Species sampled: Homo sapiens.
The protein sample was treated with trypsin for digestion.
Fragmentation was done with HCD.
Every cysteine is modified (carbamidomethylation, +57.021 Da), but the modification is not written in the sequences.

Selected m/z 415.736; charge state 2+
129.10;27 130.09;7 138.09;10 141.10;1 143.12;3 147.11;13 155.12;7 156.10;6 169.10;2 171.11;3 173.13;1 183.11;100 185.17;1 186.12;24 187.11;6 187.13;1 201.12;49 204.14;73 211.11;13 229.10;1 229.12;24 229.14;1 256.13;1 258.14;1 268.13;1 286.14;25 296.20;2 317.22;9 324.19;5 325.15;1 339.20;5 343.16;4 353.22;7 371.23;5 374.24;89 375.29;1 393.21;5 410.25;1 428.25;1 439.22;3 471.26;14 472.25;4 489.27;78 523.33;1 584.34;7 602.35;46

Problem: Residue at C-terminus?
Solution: Lysine, i.e. K.

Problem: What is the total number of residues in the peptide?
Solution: The peptide has 8 residues.

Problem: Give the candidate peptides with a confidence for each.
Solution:
* EVLN(deam)GLGK (almost certain, 99%)

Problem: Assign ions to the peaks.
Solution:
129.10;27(y(1)-H2O) 130.09;7(y(1)-NH3) 138.09;10(n/a) 141.10;1(n/a) 143.12;3(int GL-CO) 147.11;13(y(1)) 155.12;7(n/a) 156.10;6(n/a) 169.10;2(n/a) 171.11;3(int GL) 173.13;1(n/a) 183.11;100(n/a) 185.17;1(n/a) 186.12;24(y(2)-H2O) 187.11;6(y(2)-NH3) 187.13;1(y(2)-H2O isotope) 201.12;49(a(2)) 204.14;73(y(2)) 211.11;13(b(2)-H2O) 229.10;1(n/a) 229.12;24(b(2)) 229.14;1(n/a) 256.13;1(n/a) 258.14;1(n/a) 268.13;1(n/a) 286.14;25(int LN(deam)G) 296.20;2(n/a) 317.22;9(y(3)) 324.19;5(b(3)-H2O) 325.15;1(n/a) 339.20;5(n/a) 343.16;4(int N(deam)GLG) 353.22;7(n/a) 371.23;5(n/a) 374.24;89(y(4)) 375.29;1(n/a) 393.21;5(n/a) 410.25;1(n/a) 428.25;1(n/a) 439.22;3(b(4)-H2O) 471.26;14(n/a) 472.25;4(n/a) 489.27;78(y(5)) 523.33;1(n/a) 584.34;7(n/a) 602.35;46(y(6))

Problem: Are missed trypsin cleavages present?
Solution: None were missed.

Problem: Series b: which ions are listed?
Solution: b2.

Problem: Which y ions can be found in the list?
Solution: y1, y2, y3, y4, y5 and y6.